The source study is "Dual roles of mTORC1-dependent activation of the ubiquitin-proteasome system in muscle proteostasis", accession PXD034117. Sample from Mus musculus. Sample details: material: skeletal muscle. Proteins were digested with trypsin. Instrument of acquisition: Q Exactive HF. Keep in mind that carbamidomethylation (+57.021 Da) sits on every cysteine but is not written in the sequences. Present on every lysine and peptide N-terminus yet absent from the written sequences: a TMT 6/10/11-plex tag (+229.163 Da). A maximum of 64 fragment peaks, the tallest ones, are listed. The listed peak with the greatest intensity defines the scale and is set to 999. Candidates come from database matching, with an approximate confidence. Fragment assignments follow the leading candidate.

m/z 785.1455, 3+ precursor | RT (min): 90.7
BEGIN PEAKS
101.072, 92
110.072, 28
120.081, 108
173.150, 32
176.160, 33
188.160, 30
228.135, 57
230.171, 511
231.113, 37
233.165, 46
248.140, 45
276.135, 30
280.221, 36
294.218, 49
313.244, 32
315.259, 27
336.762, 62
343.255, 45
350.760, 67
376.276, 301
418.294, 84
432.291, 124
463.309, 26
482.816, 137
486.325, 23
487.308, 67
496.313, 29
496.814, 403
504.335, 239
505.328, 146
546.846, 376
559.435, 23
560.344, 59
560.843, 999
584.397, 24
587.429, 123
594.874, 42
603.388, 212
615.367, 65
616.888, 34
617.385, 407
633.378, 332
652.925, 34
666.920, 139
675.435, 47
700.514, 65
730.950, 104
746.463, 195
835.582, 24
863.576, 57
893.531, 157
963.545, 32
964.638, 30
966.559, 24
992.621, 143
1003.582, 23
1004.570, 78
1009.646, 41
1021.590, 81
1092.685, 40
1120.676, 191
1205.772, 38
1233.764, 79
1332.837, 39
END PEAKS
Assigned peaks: y(1) = 376.276; y(2) = 504.335; y(3) = 633.378; y(4) = 746.463; y(5) = 893.531; y(6) = 1021.590; b(1) = 587.429; b(1)^2+ = 294.218; b(2) = 700.514; b(2)^2+ = 350.760; b(3) = 863.576; b(3)^2+ = 432.291; b(4) = 992.621; b(4)^2+ = 496.814; b(5) = 1120.676; b(5)^2+ = 560.843; b(6) = 1233.764; b(6)^2+ = 617.385; b(7) = 1332.837; b(7)^2+ = 666.920; b(8)^2+ = 730.950; y(2)-H2O = 486.325; y(2)-NH3 = 487.308; y(3)-H2O = 615.367; y(6)-H2O = 1003.582; y(6)-NH3 = 1004.570; a(1) = 559.435; a(3) = 835.582; a(5) = 1092.685; a(6) = 1205.772; internal VQ = 228.135; internal QF-CO = 248.140; internal QF = 276.135; immonium Q = 101.072; immonium F = 120.081; cleaved tag = 230.171
Peptide candidates:
1) KLYEQLVQFIEQK, 99%
Elemental formula: C102[13C]12H184N21[15N]3O28
Calculated mass: 2352.4026 Da
Precursor mass error: +5.1 ppm
Explained intensity: 76%
Bond coverage: 12 of 12
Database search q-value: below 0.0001
Measured neutral mass: 2352.415 Da